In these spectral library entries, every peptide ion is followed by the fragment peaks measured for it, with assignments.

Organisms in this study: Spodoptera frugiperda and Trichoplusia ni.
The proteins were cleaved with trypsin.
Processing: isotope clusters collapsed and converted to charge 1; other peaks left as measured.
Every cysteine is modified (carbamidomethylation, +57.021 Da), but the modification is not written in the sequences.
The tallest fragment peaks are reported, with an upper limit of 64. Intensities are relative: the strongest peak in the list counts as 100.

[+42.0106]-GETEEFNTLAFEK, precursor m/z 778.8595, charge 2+
120.080/7 imm F|129.102/9 y1-18|130.049/9|130.086/6 y1-17
147.113/24 y1|167.082/6|185.092/10|195.077/10
203.103/16 int. ET-28|213.087/26 int. ET-18|216.098/7 int. NT|219.113/3 int. AF
229.082/41 b2|231.097/29 int. ET|240.134/4|241.082/9 int. EE-18
249.125/4 int. EF-28|258.145/23 y2-18|259.092/17 int. EE|276.156/25 y2
277.118/9 int. EF|284.125/14|294.109/8|302.135/12 a3
312.119/95 b3-18|324.120/3|330.130/31 b3|342.130/9 int. ETE-18
345.154/4 int. FNT-18|360.140/24 int. ETE|363.167/6 int. FNT|413.168/7
423.224/63 y3|441.162/68 b4-18|458.236/5|459.171/22 b4
474.197/8|476.250/4 y4-18|492.212/4 int. EFNT|494.261/77 y4
552.196/4|570.205/15 b5-18|588.212/22 b5|603.237/3
607.346/29 y5|659.311/4|676.338/6|708.393/26 y6
735.289/3 b6|804.430/7 y7-18|805.406/15 y7-17|806.398/4
822.438/62 y7|914.361/4|932.364/20 b8-18|950.375/9 b8
952.484/12 y8-17|969.504/100 y8|1080.536/11 y9-18|1081.527/17 y9-17
1098.546/98 y9|1209.574/22 y10-18|1227.593/46 y10|1328.637/13 y11
Match confidence: confident

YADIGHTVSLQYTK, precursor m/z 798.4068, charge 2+
121.742/9|129.102/11 y1-18|130.087/11 y1-17|136.076/100 imm Y
139.666/9|147.113/42 y1|147.389/19|147.395/15
158.723/9|178.232/64|201.124/11 int. TV|207.113/25 a2
232.140/12|235.109/17 b2|248.161/43 y2|261.127/22
350.134/98 b3|360.186/14|370.838/11|411.223/20 y3
424.186/13|466.422/13|500.303/16|539.284/18 y4
611.433/14|629.308/17|739.401/47 y6|758.343/16 b7
789.401/21 precursor-18(2+)|839.459/17|896.421/13|939.519/54 y8
940.508/19|1039.523/23 b10-18|1076.561/23 y9|1133.594/80 y10
1172.533/20|1173.564/15|1185.593/62 b11|1348.642/16 b12
Match confidence: confident

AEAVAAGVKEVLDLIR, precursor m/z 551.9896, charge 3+
129.103/6|173.092/36 a2|175.119/8 y1|189.559/7
201.087/35 b2|245.518/7|258.071/7|272.124/13 b3
475.688/7|606.874/9 y11(2+)|691.916/18 y13(2+)|702.530/8
728.459/13 y6|857.511/22 y7|985.597/10 y8|1021.567/7
1139.316/8|1141.682/9 y10|1283.777/70 y12|1360.025/7
1453.871/100 y14|1454.983/8
Match confidence: confident

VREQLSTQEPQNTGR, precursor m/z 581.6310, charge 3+
178.236/2|186.461/1|230.114/2 int. TQ|232.142/1 y2
241.081/2|256.177/1 b2|258.107/2 int. EQ|328.160/2 y6-17(2+)
359.066/1|385.219/1 b3|389.713/1|398.229/1
398.726/2 b7-18(2+)|407.231/2|447.232/7 y4|513.278/5 b4
558.268/2 y5-17|572.766/1|575.291/5 y5|598.367/5 a5
626.365/11 b5|655.313/1 y6-17|672.344/100 y6|695.390/4 b6-18
713.392/12 b6|783.377/2 y7-18|786.449/1 a7|796.432/5 b7-18
801.384/14 y7|814.443/7 b7|929.438/2 y8|942.505/11 b8
1043.547/7 a9|1071.546/10 b9
Match confidence: confident